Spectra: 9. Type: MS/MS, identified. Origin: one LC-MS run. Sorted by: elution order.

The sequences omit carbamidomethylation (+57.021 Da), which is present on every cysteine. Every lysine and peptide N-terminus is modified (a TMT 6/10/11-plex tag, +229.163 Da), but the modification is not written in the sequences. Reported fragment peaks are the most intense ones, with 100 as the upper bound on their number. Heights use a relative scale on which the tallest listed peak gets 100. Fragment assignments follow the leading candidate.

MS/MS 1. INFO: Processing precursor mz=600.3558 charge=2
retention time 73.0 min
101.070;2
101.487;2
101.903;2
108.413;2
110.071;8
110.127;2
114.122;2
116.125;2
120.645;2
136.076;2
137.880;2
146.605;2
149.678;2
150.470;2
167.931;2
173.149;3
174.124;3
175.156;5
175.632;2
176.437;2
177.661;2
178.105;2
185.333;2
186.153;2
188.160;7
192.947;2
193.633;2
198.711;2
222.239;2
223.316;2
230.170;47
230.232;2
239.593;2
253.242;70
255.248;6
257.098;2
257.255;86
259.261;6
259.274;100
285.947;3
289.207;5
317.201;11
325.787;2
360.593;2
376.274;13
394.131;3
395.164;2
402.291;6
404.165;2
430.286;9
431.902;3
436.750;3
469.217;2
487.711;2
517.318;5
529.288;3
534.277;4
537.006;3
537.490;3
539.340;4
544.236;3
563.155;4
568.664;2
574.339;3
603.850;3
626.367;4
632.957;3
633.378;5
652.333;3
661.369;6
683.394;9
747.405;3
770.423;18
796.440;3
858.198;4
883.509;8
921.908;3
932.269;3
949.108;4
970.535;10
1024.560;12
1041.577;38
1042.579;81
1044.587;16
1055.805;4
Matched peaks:
* 230.17 = whole tag
* 770.42 = y5
* 376.27 = y1
* 317.20 = b1
* 430.29 = b2
* 683.39 = y4
* 883.51 = y6
* 402.29 = a2
* 661.37 = b5
* 517.32 = b3
* 289.21 = a1
* 633.38 = a5
* 626.37 = y3
* 539.34 = y2
* 574.34 = b4
* 136.08 = immonium Y
ID: SLSGSYK
How sure: fairly confident
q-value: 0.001
Residues whose order the peaks leave open: none

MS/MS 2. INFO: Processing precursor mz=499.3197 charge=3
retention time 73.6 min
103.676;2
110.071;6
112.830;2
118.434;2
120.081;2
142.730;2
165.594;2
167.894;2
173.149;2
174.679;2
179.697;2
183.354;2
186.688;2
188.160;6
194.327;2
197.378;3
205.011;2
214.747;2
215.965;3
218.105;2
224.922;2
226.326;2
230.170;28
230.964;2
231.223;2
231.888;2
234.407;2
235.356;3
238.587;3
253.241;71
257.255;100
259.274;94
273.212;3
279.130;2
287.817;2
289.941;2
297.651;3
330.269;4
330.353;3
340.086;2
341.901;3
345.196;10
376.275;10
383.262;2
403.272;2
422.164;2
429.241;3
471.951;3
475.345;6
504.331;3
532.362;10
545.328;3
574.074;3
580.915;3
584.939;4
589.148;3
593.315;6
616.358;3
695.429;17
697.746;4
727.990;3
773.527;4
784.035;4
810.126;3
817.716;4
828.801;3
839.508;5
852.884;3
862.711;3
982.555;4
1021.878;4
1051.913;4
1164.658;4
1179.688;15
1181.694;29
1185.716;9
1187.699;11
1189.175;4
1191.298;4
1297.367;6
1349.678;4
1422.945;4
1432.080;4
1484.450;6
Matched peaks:
* 230.17 = whole tag
* 695.43 = y4
* 345.20 = b1
* 532.36 = y3
* 376.28 = y1
* 475.35 = y2
* 773.53 = a3
ID: DKVYGVK
How sure: fairly confident
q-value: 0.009
Residues whose order the peaks leave open: K2-V3

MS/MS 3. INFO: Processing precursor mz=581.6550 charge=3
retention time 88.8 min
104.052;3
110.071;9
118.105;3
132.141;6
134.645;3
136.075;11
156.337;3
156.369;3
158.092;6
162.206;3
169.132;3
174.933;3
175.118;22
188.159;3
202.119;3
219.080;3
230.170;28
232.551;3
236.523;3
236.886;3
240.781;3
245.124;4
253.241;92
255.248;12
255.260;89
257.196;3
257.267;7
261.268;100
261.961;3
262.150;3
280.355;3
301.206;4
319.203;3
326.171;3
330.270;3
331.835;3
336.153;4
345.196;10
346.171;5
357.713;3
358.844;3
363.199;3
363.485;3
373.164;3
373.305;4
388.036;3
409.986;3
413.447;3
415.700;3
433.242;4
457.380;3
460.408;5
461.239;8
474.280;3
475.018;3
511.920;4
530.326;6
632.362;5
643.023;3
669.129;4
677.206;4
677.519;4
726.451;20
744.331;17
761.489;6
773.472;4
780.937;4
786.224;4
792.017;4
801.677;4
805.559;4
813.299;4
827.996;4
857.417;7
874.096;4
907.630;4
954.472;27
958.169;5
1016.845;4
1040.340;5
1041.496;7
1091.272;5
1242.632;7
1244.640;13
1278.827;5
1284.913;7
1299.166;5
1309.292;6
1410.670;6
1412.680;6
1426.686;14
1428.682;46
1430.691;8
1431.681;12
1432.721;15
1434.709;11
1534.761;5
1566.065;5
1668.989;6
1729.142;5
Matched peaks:
* 230.17 = whole tag
* 954.47 = y8
* 175.12 = y1
* 744.33 = y6
* 136.08 = immonium Y
* 345.20 = b1
* 1041.50 = y9
* 857.42 = y7
* 158.09 = y1-NH3
* 761.49 = a3
* 346.17 = y3-NH3
* 245.12 = y2-NH3
* 363.20 = y3
* 104.05 = immonium M
* 262.15 = y2
ID: DKSPLYSMTSR
How sure: fairly confident
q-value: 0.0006
Residues whose order the peaks leave open: Y6-M8

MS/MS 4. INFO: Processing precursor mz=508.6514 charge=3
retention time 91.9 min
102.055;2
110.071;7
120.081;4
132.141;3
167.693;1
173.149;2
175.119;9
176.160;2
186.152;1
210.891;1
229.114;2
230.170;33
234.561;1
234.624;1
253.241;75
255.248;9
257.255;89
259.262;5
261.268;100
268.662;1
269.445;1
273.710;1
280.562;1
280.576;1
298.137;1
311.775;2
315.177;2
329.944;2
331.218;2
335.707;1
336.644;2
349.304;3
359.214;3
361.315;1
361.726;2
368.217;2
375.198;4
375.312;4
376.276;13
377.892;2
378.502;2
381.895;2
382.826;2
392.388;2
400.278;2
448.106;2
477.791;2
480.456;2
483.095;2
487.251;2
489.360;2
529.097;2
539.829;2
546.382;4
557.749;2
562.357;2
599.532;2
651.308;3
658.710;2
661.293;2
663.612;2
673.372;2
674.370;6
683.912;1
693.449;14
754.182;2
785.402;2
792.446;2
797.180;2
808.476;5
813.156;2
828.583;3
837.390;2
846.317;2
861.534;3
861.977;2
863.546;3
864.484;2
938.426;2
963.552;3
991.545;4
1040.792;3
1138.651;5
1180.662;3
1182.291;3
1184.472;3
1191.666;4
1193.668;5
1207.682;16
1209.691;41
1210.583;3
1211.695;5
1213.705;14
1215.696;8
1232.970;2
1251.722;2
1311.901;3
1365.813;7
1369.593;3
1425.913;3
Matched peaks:
* 230.17 = whole tag
* 693.45 = y4
* 376.28 = y1
* 808.48 = y5
* 546.38 = y3
* 120.08 = immonium F
* 359.21 = b1
* 489.36 = y2
* 331.22 = a1
* 102.06 = immonium E
ID: EKDFGIK
How sure: fairly confident
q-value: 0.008
Residues whose order the peaks leave open: none

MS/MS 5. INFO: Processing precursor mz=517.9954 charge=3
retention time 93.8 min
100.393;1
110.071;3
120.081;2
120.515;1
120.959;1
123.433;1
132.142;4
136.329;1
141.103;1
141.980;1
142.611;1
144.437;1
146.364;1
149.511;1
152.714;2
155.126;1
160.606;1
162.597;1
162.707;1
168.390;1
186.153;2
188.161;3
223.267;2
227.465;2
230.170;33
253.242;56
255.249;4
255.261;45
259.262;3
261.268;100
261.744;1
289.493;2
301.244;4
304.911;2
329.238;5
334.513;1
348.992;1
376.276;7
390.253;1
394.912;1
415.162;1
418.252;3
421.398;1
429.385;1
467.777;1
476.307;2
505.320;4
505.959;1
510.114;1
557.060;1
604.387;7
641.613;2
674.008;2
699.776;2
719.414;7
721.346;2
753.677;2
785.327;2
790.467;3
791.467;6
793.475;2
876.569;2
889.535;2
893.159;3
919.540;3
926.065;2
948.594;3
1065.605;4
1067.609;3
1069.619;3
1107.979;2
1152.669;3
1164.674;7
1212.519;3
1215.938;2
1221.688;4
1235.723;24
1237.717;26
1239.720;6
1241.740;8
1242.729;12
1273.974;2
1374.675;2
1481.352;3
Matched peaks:
* 230.17 = whole tag
* 604.39 = y3
* 719.41 = y4
* 376.28 = y1
* 329.24 = b1
* 301.24 = a1
* 505.32 = y2
* 948.59 = b4
* 476.31 = b2
* 120.08 = immonium F
ID: VFKDVEK
How sure: fairly confident
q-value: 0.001
Residues whose order the peaks leave open: none

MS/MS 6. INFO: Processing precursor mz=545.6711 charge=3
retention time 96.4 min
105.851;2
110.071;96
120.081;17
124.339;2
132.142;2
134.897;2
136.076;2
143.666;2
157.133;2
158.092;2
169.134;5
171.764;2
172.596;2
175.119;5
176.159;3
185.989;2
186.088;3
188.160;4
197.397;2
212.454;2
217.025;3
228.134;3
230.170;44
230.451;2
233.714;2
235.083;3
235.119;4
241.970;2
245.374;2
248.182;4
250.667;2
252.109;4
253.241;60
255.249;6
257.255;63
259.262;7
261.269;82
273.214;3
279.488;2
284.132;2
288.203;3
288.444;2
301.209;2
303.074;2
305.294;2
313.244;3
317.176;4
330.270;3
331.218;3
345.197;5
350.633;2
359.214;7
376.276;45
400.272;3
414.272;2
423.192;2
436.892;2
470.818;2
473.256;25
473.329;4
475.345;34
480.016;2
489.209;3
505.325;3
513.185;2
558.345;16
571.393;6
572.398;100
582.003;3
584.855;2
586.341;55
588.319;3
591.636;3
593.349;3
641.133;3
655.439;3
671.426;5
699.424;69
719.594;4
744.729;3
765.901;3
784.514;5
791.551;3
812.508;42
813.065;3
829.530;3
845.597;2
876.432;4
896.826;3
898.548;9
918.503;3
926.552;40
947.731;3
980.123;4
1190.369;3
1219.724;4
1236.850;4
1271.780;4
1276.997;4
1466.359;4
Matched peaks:
* 572.40 = y3
* 110.07 = immonium H
* 699.42 = b4
* 586.34 = b3
* 376.28 = y1
* 230.17 = whole tag
* 812.51 = b5
* 926.55 = b6
* 475.35 = y2
* 473.26 = b2
* 558.35 = a3
* 359.21 = b1
* 784.51 = a5
* 671.43 = a4
* 252.11 = int NH
* 235.12 = int HP
* 331.22 = a1
* 228.13 = int NI
ID: ENILLNHPVK
How sure: confident
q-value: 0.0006
Residues whose order the peaks leave open: none

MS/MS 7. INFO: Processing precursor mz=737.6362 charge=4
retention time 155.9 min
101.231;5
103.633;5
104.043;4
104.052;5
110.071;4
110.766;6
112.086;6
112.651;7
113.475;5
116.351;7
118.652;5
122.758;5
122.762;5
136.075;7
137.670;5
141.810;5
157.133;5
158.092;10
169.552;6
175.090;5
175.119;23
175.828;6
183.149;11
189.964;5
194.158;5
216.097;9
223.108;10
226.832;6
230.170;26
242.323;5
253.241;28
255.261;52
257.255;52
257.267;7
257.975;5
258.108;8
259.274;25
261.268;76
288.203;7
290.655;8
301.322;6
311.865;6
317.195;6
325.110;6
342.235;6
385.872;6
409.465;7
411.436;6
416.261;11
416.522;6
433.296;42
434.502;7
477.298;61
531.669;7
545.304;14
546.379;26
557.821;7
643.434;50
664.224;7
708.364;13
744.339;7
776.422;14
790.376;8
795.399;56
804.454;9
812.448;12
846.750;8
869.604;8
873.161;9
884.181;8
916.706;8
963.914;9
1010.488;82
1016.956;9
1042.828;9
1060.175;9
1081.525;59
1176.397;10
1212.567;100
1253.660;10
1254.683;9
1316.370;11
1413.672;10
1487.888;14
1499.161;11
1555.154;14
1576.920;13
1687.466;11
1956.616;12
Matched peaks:
* 1212.57 = y10
* 1010.49 = y8
* 1081.53 = y9
* 795.40 = y6
* 230.17 = whole tag
* 175.12 = y1
* 776.42 = b10++
* 545.30 = y4
* 708.36 = y5
* 416.26 = y3
* 158.09 = y1-NH3
* 136.08 = immonium Y
* 288.20 = y2
* 112.09 = immonium R-NH3
* 104.05 = immonium M
ID: KLGTDESTFNAIMASQSYEQLR
How sure: fairly confident
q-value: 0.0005
Residues whose order the peaks leave open: K1-N10, A11-I12, S15-Q16

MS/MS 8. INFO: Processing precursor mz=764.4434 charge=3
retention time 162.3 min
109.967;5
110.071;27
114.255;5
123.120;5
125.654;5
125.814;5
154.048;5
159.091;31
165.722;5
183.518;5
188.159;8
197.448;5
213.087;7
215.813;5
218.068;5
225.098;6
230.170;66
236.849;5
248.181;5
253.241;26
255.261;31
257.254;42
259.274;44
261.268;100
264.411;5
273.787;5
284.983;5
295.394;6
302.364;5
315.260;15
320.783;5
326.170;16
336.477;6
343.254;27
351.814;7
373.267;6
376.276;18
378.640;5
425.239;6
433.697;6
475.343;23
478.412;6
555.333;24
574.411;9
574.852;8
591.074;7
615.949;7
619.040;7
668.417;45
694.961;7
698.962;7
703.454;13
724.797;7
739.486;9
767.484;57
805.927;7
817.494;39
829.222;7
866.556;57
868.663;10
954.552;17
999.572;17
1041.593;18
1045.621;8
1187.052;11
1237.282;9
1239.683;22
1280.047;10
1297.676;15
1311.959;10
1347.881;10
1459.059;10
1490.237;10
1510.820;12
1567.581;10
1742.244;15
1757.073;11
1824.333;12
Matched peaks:
* 230.17 = whole tag
* 866.56 = b6
* 767.48 = b5
* 668.42 = b4
* 817.49 = y5
* 159.09 = immonium W
* 110.07 = immonium H
* 343.25 = b1
* 555.33 = b3
* 475.34 = y2
* 1239.68 = y9
* 1041.59 = y7
* 376.28 = y1
* 954.55 = y6
* 326.17 = int PDL
* 315.26 = a1
* 703.45 = y4
* 739.49 = a5
* 574.41 = y3
* 425.24 = int PDLV
ID: IPDLVVWPTSHNEVVK
How sure: confident
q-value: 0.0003
Residues whose order the peaks leave open: P2-D3, P8-T9

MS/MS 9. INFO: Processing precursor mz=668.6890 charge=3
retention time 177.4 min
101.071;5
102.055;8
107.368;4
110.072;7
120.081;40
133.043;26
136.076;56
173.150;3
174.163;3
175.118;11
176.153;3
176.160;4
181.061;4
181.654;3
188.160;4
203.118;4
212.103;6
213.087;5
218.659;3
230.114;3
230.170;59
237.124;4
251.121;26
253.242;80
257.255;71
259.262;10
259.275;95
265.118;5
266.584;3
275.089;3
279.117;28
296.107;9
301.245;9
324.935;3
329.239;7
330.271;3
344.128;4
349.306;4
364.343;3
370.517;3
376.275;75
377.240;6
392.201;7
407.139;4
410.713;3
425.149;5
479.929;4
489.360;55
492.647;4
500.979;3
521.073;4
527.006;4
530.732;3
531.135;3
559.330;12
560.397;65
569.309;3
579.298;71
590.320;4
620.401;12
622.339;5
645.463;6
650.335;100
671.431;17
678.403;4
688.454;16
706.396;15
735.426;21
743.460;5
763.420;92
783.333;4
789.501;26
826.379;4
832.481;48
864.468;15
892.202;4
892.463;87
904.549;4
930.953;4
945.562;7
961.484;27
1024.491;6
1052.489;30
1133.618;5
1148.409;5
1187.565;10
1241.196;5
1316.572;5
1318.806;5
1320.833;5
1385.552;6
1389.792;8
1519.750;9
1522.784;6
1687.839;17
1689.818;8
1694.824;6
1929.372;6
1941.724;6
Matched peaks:
* 650.34 = b4
* 763.42 = b5
* 892.46 = b6
* 376.28 = y1
* 579.30 = b3
* 560.40 = y3
* 230.17 = whole tag
* 136.08 = immonium Y
* 489.36 = y2
* 120.08 = immonium F
* 1052.49 = b7
* 133.04 = immonium C(cam)
* 789.50 = y5
* 735.43 = a5
* 671.43 = y4-NH3
* 688.45 = y4
* 864.47 = a6
* 102.06 = immonium E
* 1024.49 = a7
* 212.10 = int TQ-H2O
* 377.24 = b1
* 1522.78 = y11-H2O
* 622.34 = a4
* 101.07 = immonium Q
* 265.12 = int YT
* 425.15 = int CYT
* 407.14 = int CYT-H2O
* 237.12 = int YT-CO
* 230.11 = int TQ
ID: FSDALECYTQALK
How sure: confident
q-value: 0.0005
Residues whose order the peaks leave open: S2-D3

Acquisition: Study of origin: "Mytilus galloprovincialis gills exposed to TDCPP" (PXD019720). The sample comes from Mytilus galloprovincialis. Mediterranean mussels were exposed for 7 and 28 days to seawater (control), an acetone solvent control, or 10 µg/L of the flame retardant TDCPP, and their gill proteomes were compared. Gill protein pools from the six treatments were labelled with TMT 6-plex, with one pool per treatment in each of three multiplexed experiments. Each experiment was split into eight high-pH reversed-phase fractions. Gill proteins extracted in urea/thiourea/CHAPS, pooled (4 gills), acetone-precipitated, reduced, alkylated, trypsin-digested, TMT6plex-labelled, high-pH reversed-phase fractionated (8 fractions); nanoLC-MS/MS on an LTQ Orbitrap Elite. Sample conditions: run type: fraction series; material: gills; mixed conditions: control, solvent control (acetone) and TDCPP 10 µg/L at 7 and 28 days; extract: high pH reversed-phase peptide fraction; fraction: fraction 6. Digestion enzyme: trypsin. The instrument was LTQ Orbitrap Elite.